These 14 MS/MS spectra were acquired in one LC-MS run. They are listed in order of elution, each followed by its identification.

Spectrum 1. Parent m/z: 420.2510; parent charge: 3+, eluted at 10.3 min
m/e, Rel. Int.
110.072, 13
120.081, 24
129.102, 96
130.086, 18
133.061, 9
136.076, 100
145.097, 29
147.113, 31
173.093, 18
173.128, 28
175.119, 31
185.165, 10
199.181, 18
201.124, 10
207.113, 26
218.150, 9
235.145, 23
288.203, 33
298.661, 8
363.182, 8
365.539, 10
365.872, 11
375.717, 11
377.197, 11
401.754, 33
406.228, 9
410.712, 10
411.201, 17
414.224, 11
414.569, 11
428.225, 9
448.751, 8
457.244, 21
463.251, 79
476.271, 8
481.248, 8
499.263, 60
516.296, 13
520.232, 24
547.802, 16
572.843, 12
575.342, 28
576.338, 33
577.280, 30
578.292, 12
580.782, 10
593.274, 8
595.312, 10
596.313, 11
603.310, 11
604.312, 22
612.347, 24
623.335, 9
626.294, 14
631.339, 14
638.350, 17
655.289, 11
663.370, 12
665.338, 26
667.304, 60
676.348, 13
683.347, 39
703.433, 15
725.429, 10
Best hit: NKVDVKVETVK 90%
Observed mass: 1257.731 Da
Residues whose order the peaks leave open: N1-D4, E8-V10
Peak assignments: 129.10 y1-18, 401.75 y7^2, 147.11 y1, 575.34 y5, 457.24 b4, 130.09 y1-17, 703.43 y6, 476.27 y4
Another precursor seems to contribute: AGRVDPSLGSTAK, charge 3, m/z 420.23; its peaks: 218.15 y2, 406.23 y4, 463.25 y5, 499.26 b5, 576.34 y6, 596.31 b6, 663.37 y7, 683.35 b7

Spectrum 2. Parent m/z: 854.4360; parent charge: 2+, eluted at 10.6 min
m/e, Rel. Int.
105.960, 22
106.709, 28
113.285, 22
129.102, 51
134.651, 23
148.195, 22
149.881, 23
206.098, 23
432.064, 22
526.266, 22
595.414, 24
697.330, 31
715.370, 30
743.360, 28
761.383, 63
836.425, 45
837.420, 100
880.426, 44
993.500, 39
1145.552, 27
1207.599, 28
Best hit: VSKGEVDIHHAGTAMR 90%
Observed mass: 1706.857 Da
Residues whose order the peaks leave open: V1-S2, G4-E5, V6-D7, H10-R16
Peak assignments: 761.38 y14^2, 880.43 y8, 993.50 y9, 697.33 y13^2, 715.37 b7, 1207.60 y11, 743.36 y7

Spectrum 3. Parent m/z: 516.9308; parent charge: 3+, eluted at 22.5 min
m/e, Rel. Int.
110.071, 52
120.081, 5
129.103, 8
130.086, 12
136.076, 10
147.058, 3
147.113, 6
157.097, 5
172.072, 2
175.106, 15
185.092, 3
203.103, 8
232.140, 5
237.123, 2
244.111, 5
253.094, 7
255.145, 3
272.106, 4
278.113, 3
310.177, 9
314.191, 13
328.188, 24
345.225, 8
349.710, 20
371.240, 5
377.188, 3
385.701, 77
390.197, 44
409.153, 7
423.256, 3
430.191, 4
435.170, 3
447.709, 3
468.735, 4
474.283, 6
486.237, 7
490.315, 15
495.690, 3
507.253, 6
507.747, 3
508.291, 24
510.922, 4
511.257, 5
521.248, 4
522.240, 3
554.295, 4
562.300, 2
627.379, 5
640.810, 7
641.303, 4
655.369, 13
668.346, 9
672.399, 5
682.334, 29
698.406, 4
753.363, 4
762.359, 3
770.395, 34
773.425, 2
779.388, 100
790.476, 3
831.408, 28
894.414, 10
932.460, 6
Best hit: RITFHDPC[+71.0371]YLGR 90%
Observed mass: 1547.771 Da
Peak assignments: 779.39 y6, 385.70 b6^2, 110.07 immonium H, 390.20 y6^2, 770.40 b6, 682.33 y5, 328.19 b5^2, 508.29 y4, 655.37 b5, 894.41 y7, 136.08 immonium Y, 345.23 y3, 253.09 int(HD), 244.11 int(PC[+71.0371]-28), 120.08 immonium F, 232.14 y2, 371.24 b3, 511.26 prec-17^3, 753.36 b6-17, 272.11 int(PC[+71.0371]), 510.92 prec-18^3, 521.25 b8^2, 377.19 b6-17^2, 762.36 y6-17, 435.17 int(PC[+71.0371]Y), 447.71 y7^2

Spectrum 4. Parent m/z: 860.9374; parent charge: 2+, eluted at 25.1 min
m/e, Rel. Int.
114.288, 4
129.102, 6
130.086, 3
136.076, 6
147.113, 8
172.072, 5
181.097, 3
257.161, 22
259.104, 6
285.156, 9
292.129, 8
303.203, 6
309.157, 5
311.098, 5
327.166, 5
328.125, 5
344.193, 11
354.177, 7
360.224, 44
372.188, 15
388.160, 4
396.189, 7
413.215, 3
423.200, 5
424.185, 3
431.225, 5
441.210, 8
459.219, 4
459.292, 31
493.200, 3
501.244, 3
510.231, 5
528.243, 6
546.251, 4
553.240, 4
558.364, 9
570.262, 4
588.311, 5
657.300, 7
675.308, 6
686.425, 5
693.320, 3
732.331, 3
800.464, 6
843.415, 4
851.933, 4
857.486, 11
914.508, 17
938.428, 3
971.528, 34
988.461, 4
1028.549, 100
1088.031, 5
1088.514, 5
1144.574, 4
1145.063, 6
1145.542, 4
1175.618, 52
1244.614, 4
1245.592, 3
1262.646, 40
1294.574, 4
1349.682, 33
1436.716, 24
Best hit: GGGLSSSFGGGGNQVVGGVK 99%
Observed mass: 1719.860 Da
Residues whose order the peaks leave open: G18-V19
Peak assignments: 1028.55 y12, 1175.62 y13, 360.22 y4, 1262.65 y14, 971.53 y11, 1349.68 y15, 459.29 y5, 1436.72 y16, 257.16 a4, 914.51 y10, 372.19 b5, 344.19 a5, 857.49 y9, 558.36 y6, 285.16 b4, 147.11 y1, 292.13 int(SFG), 441.21 b6-18, 354.18 b5-18, 303.20 y3, 675.31 b8-18, 129.10 y1-18, 528.24 b7-18, 800.46 y8, 431.23 a6, 686.43 y7, 172.07 b3, 588.31 y13^2, 459.22 b6, 851.93 prec-18^2, 546.25 b7, 693.32 b8, 732.33 b9-18, 130.09 y1-17

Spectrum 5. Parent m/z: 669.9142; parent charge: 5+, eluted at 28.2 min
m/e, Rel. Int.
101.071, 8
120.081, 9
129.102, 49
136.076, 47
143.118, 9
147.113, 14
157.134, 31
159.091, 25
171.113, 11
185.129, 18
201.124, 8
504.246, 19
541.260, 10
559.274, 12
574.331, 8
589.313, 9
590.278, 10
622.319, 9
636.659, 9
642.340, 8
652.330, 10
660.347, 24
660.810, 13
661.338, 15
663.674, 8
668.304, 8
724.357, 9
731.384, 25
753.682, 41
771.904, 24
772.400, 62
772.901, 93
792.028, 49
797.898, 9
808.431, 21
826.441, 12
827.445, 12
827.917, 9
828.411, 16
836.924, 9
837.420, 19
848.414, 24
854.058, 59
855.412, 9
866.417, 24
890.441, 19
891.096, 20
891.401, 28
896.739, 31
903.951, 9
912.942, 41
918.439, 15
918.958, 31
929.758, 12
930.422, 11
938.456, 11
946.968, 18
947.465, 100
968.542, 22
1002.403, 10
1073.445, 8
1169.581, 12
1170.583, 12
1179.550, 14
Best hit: LDGSSVVQWDGQERPYSYVGDNRDHFYR 90%
Observed mass: 3344.535 Da
Residues whose order the peaks leave open: L1-V6, G11-V19, G20-D21, N22-D24, H25-R28
Peak assignments: 854.06 y20^3, 792.03 y19^3, 136.08 immonium Y, 753.68 y18^3, 896.74 y21^3, 159.09 immonium W, 504.25 y7^2, 1179.55 y9, 929.76 y22^3, 559.27 b6, 590.28 y9^2, 541.26 b6-18, 622.32 y4, 120.08 immonium F, 101.07 immonium Q, 201.12 a2

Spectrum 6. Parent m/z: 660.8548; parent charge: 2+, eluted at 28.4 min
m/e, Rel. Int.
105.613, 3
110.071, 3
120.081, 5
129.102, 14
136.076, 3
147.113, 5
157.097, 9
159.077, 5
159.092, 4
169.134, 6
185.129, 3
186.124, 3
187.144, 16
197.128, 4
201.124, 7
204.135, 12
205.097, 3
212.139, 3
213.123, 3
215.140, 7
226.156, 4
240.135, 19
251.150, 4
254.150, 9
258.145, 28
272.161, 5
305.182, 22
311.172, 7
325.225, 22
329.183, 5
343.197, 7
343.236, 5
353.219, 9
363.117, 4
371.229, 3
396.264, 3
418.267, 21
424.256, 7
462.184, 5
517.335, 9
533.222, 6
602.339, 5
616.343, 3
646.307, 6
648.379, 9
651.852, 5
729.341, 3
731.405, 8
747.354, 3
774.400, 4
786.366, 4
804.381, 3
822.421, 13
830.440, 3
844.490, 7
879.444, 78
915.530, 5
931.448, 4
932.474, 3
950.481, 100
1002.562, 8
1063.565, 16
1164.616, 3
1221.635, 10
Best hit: VGTIAGC[+71.0371]MVLTGK 90%
Observed mass: 1319.695 Da
Peak assignments: 950.48 y9, 879.44 y8, 258.15 b3, 305.18 y3, 418.27 y4, 240.14 b3-18, 1063.57 y10, 187.14 int(TI-28), 129.10 a2, 822.42 y7, 204.14 y2, 1221.64 y12, 353.22 b4-18, 648.38 y6, 254.15 int(GTI-18), 517.34 y5, 157.10 b2, 424.26 b5-18, 343.20 int(GTIA), 215.14 int(TI), 147.11 y1, 343.24 a4, 159.08 int(GT), 462.18 int(GC[+71.0371]MV), 272.16 int(GTI), 651.85 prec-18^2, 197.13 int(TI-18), 786.37 b8-18, 363.12 int(GC[+71.0371]M), 186.12 y2-18, 185.13 int(IA), 804.38 b8, 932.47 y9-18, 1164.62 y11, 371.23 b4

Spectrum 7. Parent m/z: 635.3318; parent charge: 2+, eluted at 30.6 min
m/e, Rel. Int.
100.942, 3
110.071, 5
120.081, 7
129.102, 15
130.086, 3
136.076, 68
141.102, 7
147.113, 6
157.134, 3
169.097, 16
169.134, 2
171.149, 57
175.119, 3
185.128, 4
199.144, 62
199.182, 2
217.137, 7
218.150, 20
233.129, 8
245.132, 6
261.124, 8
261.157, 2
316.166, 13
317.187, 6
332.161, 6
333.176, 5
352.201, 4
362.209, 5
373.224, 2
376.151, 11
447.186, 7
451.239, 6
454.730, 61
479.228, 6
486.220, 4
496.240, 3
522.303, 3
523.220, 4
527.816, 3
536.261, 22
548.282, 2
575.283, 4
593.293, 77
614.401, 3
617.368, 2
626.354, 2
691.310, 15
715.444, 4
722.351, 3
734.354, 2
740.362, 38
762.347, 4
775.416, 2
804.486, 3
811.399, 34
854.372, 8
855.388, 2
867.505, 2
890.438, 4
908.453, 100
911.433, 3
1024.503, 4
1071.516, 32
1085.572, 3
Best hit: VVYPAFPYDAK 99%
Observed mass: 1268.649 Da
Residues whose order the peaks leave open: none
Peak assignments: 908.45 y8, 593.29 y5, 136.08 immonium Y, 199.14 b2, 454.73 y8^2, 171.15 a2, 740.36 y6, 811.40 y7, 1071.52 y9, 536.26 y9^2, 218.15 y2, 169.10 int(PA), 691.31 int(PAFPYD), 129.10 y1-18, 316.17 int(PAF), 376.15 int(PYD), 233.13 int(YP-28), 261.12 int(YP), 141.10 int(PA-28), 447.19 int(PYDA), 120.08 immonium F, 332.16 int(YPA), 147.11 y1, 479.23 int(YPAF), 333.18 y3, 362.21 b3, 575.28 y5-18, 523.22 int(FPYD), 890.44 y8-18, 722.35 y6-18, 496.24 y4, 130.09 y1-17

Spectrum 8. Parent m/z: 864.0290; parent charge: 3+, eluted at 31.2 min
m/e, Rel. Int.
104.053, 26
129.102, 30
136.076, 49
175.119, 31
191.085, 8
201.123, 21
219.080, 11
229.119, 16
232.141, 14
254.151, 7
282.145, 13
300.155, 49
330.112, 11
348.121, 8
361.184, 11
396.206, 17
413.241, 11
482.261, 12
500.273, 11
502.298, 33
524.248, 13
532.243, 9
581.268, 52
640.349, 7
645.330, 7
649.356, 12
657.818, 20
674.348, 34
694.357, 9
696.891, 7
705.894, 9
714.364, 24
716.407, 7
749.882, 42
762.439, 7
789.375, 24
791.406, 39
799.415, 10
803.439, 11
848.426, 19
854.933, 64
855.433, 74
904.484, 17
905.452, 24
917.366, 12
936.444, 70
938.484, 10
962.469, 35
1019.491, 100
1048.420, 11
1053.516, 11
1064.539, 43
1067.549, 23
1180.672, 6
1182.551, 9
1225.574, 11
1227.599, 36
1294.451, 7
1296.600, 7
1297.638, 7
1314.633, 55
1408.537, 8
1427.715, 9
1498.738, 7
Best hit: MSEYDKYMMDNYGGGGPLGYEGR 99%
Observed mass: 2589.065 Da
Residues whose order the peaks leave open: M1-S2, Y4-Y7, M9-D10
Peak assignments: 1019.49 y11, 581.27 y5, 136.08 immonium Y, 791.41 y7, 962.47 y10, 175.12 y1, 104.05 immonium M, 905.45 y9, 848.43 y8, 396.21 y7^2, 232.14 y2, 524.25 y4, 917.37 b7, 330.11 b3-18, 1048.42 b8, 219.08 b2, 361.18 y3, 694.36 y6, 1182.55 y12, 191.09 a2, 1408.54 b11, 348.12 b3, 1296.60 y13
Another precursor seems to contribute: LKDDVKPTDLATLIYTSGTTGRPK, charge 3, m/z 864.14; its peaks: 716.41 y7, 803.44 y8, 904.48 y9, 1067.55 y10

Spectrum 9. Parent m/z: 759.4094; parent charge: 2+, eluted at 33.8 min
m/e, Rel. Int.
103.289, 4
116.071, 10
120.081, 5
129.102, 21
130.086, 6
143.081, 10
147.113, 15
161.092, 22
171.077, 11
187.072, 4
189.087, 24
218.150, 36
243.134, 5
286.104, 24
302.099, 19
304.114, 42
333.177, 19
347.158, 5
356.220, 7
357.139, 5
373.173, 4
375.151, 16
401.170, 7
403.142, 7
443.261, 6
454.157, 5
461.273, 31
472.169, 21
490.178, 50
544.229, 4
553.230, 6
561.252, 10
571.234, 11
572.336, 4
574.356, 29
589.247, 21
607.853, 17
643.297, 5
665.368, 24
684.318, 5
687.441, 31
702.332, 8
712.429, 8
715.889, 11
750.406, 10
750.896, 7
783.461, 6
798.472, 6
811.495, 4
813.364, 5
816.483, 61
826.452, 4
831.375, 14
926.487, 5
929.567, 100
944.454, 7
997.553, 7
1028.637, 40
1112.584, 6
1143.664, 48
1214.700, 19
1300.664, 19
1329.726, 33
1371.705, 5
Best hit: STDADVLEIIKDAK 99%
Observed mass: 1516.804 Da
Residues whose order the peaks leave open: none
Peak assignments: 929.57 y8, 816.48 y7, 490.18 b5, 1143.66 y10, 304.11 b3, 1028.64 y9, 218.15 y2, 1329.73 y12, 687.44 y6, 461.27 y4, 574.36 y5, 665.37 y12^2, 189.09 b2, 286.10 b3-18, 161.09 a2, 589.25 b6, 472.17 b5-18, 129.10 y1-18, 302.10 int(DAD), 333.18 y3, 1214.70 y11, 1300.66 b12, 607.85 y11^2, 375.15 b4, 147.11 y1, 831.38 b8, 571.23 b6-18, 715.89 y13^2, 171.08 b2-18, 750.41 prec-18^2, 561.25 a6, 702.33 b7, 944.45 b9, 401.17 int(DADV), 750.90 prec-17^2, 356.22 int(LEI), 130.09 y1-17, 443.26 y4-18, 798.47 y7-18, 1371.71 b13, 347.16 a4, 357.14 b4-18, 243.13 int(LE), 684.32 b7-18, 813.36 b8-18, 572.34 y10^2, 187.07 int(DA)

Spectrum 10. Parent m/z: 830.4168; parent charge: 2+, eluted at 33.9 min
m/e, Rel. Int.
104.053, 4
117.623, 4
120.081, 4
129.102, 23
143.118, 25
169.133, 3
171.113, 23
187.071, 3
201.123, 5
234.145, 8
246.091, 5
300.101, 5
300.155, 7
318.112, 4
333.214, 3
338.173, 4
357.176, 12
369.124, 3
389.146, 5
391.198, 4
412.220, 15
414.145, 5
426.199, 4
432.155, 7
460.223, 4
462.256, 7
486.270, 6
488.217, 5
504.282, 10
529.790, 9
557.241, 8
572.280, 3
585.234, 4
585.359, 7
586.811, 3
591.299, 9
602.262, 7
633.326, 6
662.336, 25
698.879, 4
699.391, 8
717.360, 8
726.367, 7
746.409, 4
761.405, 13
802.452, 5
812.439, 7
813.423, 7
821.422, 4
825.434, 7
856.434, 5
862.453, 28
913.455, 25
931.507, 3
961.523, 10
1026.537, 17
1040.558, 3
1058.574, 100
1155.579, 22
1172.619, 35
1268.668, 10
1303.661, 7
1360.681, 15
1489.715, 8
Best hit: AVEGMNPVTVAEEVSK 99%
Observed mass: 1658.819 Da
Residues whose order the peaks leave open: A1-V2, S15-K16
Peak assignments: 1058.57 y10, 1172.62 y11, 862.45 y8, 143.12 a2, 662.34 y6, 171.11 b2, 129.10 y1-18, 412.22 int(NPVT), 1360.68 y13, 761.41 y7, 357.18 b4, 961.52 y9, 529.79 y10^2, 591.30 y5, 234.15 y2, 1489.72 y14, 462.26 y4, 300.16 b3, 602.26 b6, 432.16 int(EGMN), 1303.66 y12, 300.10 int(EGM-18), 488.22 b5, 201.12 int(VT), 246.09 int(MN), 460.22 a5, 318.11 int(EGM), 585.23 b6-17, 104.05 immonium M, 1040.56 y10-18, 586.81 y11^2, 333.21 y3, 187.07 int(EG)

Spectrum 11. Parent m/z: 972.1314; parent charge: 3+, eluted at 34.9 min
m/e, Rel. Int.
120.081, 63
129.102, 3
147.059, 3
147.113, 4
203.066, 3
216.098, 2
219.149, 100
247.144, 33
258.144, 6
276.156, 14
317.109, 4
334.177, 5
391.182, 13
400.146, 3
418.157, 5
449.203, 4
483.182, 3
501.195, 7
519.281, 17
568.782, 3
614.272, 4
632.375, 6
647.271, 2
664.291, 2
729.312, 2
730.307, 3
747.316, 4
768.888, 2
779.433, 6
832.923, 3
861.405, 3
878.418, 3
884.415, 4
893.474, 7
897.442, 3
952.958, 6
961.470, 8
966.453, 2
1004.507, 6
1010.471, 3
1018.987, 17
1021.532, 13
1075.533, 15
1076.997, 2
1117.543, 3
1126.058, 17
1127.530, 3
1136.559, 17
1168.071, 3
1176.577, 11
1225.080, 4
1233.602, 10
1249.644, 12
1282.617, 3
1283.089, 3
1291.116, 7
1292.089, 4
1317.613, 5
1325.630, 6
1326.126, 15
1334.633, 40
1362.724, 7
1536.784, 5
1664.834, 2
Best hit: FVSDNTTLDQEQC[+71.0371]LLDQNFIKDEK 90%
Observed mass: 2913.372 Da
Peak assignments: 219.15 a2, 120.08 immonium F, 1334.63 y22^2, 247.14 b2, 1018.99 y16^2, 1136.56 y9, 519.28 y4, 1126.06 y18^2, 1075.53 y17^2, 1326.13 y22-17^2, 276.16 y2, 1021.53 y8, 391.18 y3, 1249.64 y10, 1176.58 y19^2, 1233.60 y20^2, 961.47 y15^2, 501.20 int(DQEQ), 893.47 y7, 1291.12 y21^2, 1362.72 y11, 1004.51 y8-17, 779.43 y6, 952.96 y15-17^2, 1325.63 y22-18^2, 258.14 y2-18, 1536.78 y12, 334.18 b3, 418.16 int(SDNT), 449.20 b4, 317.11 int(SDN), 1225.08 y20-17^2, 147.11 y1, 861.41 b8-17, 878.42 b8, 129.10 y1-18, 897.44 y14^2, 1117.54 y18-17^2, 568.78 y9^2, 203.07 int(SD), 1010.47 y16-17^2, 832.92 y13^2, 1168.07 y19-17^2, 768.89 y12^2, 1664.83 y13, 216.10 int(NT), 664.29 b6, 647.27 b6-17, 966.45 prec-17^3

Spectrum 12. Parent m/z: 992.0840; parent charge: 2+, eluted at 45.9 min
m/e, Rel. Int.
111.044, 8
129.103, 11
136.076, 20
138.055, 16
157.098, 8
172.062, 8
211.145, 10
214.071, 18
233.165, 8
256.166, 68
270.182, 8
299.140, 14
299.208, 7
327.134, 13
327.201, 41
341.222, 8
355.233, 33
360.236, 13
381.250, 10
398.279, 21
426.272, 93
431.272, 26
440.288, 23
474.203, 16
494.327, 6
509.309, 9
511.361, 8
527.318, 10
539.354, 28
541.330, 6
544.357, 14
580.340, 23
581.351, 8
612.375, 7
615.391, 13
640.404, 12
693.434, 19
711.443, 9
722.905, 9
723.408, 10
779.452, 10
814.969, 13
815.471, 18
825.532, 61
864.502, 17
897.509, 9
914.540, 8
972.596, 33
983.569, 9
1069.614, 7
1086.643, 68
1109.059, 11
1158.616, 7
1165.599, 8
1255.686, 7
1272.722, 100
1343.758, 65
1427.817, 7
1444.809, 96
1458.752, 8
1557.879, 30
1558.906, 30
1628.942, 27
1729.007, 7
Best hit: GVVVAITAWNFPLALAGRK 99%
Observed mass: 1982.153 Da
Residues whose order the peaks leave open: G1-V2, G17-K19
Peak assignments: 1272.72 y11, 1444.81 y13, 426.27 b5, 256.17 b3, 1086.64 y10, 1343.76 y12, 825.53 y8, 355.23 b4, 972.60 y9, 1557.88 y14, 539.35 b6, 1628.94 y15, 431.27 y4, 398.28 a5, 693.43 b8-18, 815.47 y15^2 isotope, 864.50 y16^2, 544.36 y5, 814.97 y15^2, 615.39 y6, 360.24 y3, 640.40 b7, 129.10 a2, 779.45 y14^2, 211.15 int(PL), 723.41 y13^2 isotope, 722.91 y13^2, 897.51 b9, 711.44 b8, 983.57 prec-17^2, 511.36 a6, 270.18 int(VVA), 157.10 b2, 1255.69 b12, 1158.62 b11, 1069.61 y10-17

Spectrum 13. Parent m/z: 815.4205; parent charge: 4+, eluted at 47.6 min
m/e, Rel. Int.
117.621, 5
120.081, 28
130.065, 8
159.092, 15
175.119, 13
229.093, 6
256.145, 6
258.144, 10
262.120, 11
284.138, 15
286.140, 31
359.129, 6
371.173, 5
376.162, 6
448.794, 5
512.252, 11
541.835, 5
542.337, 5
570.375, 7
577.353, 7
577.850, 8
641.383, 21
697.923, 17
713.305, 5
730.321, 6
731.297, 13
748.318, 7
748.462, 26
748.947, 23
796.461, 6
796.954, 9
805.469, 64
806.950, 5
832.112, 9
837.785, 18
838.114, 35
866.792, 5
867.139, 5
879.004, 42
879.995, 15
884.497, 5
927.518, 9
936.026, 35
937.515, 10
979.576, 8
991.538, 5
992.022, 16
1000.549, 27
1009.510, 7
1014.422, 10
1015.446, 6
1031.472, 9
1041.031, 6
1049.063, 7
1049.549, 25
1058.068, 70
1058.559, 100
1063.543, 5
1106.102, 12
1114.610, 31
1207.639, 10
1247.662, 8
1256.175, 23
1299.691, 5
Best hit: DGIFNNSPWIDENFNTLQAWGRIPLGKR 99%
Observed mass: 3257.653 Da
Residues whose order the peaks leave open: D1-I3, F4-N6, N15-T16, G21-I23, P24-K27
Peak assignments: 1058.07 y18^2, 805.47 y14^2, 879.00 y15^2, 936.03 y16^2, 838.11 y21^3 isotope, 1114.61 y19^2, 286.14 b3, 120.08 immonium F, 1000.55 y17^2, 1049.55 y18-17^2, 1256.18 y21^2, 641.38 y11^2, 837.79 y21^3, 697.92 y12^2, 992.02 y17-17^2, 159.09 immonium W, 284.14 int(PW), 731.30 b7-17, 175.12 y1, 1106.10 y19-17^2, 512.25 int(PWID), 262.12 int(FN), 258.14 a3, 1014.42 b9-17, 1207.64 y20^2, 796.95 y14-17^2, 927.52 y16-17^2, 1031.47 b9, 577.85 y10^2 isotope, 1247.66 y21-17^2, 748.32 b7, 1049.06 y18-18^2, 570.38 y5, 577.35 y10^2, 730.32 b7-18, 796.46 y14-18^2, 256.15 int(PW-28), 229.09 int(NN), 376.16 int(FNN), 542.34 y9^2 isotope, 991.54 y17-18^2, 866.79 y22^3, 448.79 y8^2, 1299.69 y22^2, 371.17 int(SPW), 541.84 y9^2

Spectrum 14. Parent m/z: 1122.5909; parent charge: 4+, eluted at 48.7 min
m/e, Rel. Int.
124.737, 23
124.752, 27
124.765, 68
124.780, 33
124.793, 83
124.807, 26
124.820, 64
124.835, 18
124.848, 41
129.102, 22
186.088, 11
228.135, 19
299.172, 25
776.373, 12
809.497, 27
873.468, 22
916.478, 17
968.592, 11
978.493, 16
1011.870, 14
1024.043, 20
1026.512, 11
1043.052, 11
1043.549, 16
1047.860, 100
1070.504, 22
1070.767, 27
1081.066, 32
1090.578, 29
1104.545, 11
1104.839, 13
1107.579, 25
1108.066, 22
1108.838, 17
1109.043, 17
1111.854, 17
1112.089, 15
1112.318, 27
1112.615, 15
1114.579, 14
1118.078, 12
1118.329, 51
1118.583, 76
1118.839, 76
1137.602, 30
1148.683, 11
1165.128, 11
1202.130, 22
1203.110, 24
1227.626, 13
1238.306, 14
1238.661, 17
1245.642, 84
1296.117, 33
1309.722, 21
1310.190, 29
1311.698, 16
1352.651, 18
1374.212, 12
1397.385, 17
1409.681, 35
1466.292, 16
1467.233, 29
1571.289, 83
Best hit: NALLQLRPEIYGSVGEEKSELNGLTYVLERLPEGIEQC[+71.0371]R 90%
Observed mass: 4486.334 Da
Peak assignments: 1245.64 y21^2, 1118.84 prec-17^4 2nd isotope, 1118.58 prec-17^4 isotope, 1118.33 prec-17^4, 1081.07 y18^2, 1137.60 y19^2, 1467.23 y25^2, 809.50 b7, 299.17 b3, 1107.58 b20^2, 1202.13 y20^2, 873.47 y22^3, 1024.04 y17^2, 916.48 y23^3, 978.49 y25^3, 1043.55 b19^2 isotope, 776.37 y6, 1374.21 y23^2, 1118.08 prec-18^4, 186.09 b2, 1043.05 b19^2, 1148.68 b10

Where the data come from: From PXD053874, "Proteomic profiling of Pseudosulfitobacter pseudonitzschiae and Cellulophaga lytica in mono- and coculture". Species in the dataset: Cellulophaga lytica and Pseudosulfitobacter pseudonitzschiae. Conditions of this sample: material: cells from agar colonies; medium: RMAR agar (1.2% agar). Cleavage enzyme: trypsin. How were the spectra acquired? On Orbitrap Exploris 480, using HCD.